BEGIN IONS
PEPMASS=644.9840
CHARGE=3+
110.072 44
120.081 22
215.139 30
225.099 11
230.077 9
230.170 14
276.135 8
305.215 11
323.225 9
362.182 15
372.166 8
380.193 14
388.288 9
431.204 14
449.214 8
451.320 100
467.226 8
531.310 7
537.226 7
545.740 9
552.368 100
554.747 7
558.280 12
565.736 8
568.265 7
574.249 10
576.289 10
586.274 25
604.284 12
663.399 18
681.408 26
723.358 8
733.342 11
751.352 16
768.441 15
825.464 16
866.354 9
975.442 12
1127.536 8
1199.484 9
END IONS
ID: ELHSHFQNDGSETK[TMTpro]
Est. probability: 99%
Error: +0.2 ppm
Matched intensity: 86%
Bonds covered: 9 of 13
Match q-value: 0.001
Ions assigned: 451.320 is y1 | 552.368 is y2 | 110.072 is H immonium | 215.139 is a2 | 681.408 is y3 | 586.274 is b5-H2O | 120.081 is F immonium | 663.399 is y3-H2O | 825.464 is y5 | 751.352 is b6 | 362.182 is b3-H2O | 768.441 is y4 | 431.204 is b7-H2O(2+) | 380.193 is b3 | 604.284 is b5 | 975.442 is b8-H2O | 733.342 is b6-H2O | 225.099 is internal HS | 305.215 is tag ion | 576.289 is a5 | 574.249 is b10-H2O(2+) | 545.740 is b9-H2O(2+) | 230.077 is internal ND | 467.226 is b4 | 449.214 is b4-H2O | 276.135 is internal FQ | 372.166 is internal SHF | 723.358 is a6 | 554.747 is b9(2+)

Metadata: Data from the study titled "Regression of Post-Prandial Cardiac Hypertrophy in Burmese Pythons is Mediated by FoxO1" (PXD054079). organism=Python bivittatus. Ventricle lysed in SDS buffer, reduced/alkylated, SP3 digestion with Lys-C/trypsin, TMTpro 16-plex labelling, high-pH reversed-phase fractionation into 12 fractions, nano C18 LC on Q Exactive HF-X, HCD MS2 data-dependent top-15. Sample conditions: material: heart ventricle tissue; mixed: pooled feeding timepoints (TMT multiplex). The digesting enzyme was trypsin. What were the spectra measured on? Q Exactive HF-X. Note that fragments of known charge are reported as if singly charged.